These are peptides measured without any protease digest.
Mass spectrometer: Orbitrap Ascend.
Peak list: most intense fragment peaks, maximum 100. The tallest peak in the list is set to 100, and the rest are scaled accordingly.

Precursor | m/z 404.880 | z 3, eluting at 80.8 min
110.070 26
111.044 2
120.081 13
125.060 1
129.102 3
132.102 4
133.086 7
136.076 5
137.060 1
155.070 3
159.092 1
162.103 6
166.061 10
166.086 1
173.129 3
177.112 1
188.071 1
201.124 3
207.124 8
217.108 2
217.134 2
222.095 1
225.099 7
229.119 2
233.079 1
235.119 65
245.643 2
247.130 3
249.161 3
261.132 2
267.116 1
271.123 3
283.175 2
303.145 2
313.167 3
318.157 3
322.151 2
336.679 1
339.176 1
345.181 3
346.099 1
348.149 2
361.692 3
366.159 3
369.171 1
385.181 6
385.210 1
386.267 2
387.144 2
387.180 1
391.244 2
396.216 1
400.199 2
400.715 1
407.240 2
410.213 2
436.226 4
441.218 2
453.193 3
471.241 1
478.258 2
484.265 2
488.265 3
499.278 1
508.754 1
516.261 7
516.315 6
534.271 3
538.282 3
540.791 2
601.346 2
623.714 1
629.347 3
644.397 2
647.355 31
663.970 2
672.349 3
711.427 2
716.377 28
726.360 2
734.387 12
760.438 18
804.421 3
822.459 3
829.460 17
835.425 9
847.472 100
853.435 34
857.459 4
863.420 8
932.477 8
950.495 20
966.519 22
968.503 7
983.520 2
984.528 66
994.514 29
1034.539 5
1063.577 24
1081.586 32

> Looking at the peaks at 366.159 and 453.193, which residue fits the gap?
For a gap of 87.034, the match is serine (S), with residue mass 87.032.

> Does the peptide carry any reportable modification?
Modifications to report: none.

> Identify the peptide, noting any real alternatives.
1. MPHSIMRIDI | 0.99

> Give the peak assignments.
mz,ion
847.472,y7
984.528,y8
235.119,internal PH
1081.586,y9
647.355,y5
110.070,Imm-H
1063.577,y9-H2O
760.438,y6
829.460,y7-H2O
207.124,internal PH-CO
516.261,internal MRID
225.099,internal HS
516.315,y4
132.102,y1
629.347,y5-H2O
366.159,b3
173.129,internal SI-CO
247.130,y2
453.193,b4
201.124,internal SI
488.265,internal SIMR
348.149,b3-H2O
322.151,internal PHS
229.119,y2-H2O